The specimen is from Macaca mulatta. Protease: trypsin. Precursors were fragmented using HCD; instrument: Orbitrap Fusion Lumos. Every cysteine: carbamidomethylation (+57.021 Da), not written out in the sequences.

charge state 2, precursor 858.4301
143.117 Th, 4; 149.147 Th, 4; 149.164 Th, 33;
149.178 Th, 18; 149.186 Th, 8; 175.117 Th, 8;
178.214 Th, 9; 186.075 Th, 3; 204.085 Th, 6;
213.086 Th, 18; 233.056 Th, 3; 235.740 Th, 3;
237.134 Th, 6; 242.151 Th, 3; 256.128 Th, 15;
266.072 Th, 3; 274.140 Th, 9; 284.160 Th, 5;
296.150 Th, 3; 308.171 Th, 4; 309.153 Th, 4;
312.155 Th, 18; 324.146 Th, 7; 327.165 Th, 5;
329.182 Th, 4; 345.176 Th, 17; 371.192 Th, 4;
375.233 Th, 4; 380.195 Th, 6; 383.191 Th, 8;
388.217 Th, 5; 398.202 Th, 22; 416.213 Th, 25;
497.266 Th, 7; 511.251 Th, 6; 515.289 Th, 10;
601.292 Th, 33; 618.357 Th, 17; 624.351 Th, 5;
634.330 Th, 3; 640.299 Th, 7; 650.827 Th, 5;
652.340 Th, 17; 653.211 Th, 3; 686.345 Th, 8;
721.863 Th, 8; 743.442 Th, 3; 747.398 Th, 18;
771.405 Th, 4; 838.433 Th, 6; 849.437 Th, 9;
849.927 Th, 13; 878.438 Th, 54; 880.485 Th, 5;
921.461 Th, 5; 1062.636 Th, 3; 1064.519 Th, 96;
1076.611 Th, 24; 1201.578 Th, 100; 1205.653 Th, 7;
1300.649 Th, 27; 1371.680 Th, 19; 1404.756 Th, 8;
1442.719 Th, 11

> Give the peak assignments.
175.117 -> y1+ +R; 375.233 -> y3+ +VT; 618.357 -> y6+ +GSV; 747.398 -> y7+ +E; 878.438 -> y8+ +M; 1064.519 -> y9+ +W; 1201.578 -> y10+ +H; 601.292 -> y10++; 1300.649 -> y11+ +V; 650.827 -> y11++; 1371.680 -> y12+ +A; 686.345 -> y12++; 1442.719 -> y13+ +A; 721.863 -> y13++; 771.405 -> y14++ +V; 274.140 -> b3+ +SSV; 345.176 -> b4+ +A; 416.213 -> b5+ +A; 652.340 -> b7+ +VH; 256.128 -> b3-H2O+; 327.165 -> b4-H2O+; 398.202 -> b5-H2O+; 497.266 -> b6-H2O+; 634.330 -> b7-H2O+; 388.217 -> a5+; 237.134 -> int VH; 242.151 -> int VAA; 296.150 -> int HW-CO; 308.171 -> int AVH; 324.146 -> int HW; 329.182 -> int SVAA

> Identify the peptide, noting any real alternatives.
- SSVAAVHWMEGSVVTR, confident, 99%

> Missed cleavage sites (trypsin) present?
None were missed.